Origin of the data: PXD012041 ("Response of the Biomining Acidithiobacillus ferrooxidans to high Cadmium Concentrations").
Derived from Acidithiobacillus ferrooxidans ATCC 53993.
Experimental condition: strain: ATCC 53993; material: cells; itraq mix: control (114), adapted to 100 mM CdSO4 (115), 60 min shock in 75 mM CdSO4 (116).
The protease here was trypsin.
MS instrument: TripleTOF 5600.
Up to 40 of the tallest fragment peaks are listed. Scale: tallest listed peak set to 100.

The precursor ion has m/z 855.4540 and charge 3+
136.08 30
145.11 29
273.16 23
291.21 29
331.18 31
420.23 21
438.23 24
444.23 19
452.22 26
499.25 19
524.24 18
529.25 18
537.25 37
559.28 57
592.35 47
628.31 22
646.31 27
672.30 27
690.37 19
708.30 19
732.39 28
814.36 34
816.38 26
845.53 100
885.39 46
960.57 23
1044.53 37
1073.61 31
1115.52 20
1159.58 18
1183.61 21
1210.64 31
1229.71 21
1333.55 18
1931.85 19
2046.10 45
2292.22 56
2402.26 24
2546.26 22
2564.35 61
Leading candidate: (+144.10)-QFVGGGYVTVLVRGETGAVNAAVR (confidence 60%)
Labelled peaks:
136.08  immonium Y
145.11  whole tag
273.16  b1
420.23  b2
690.37  b6
1044.53  y11
1183.61  y12-NH3
2046.10  y21
2292.22  y23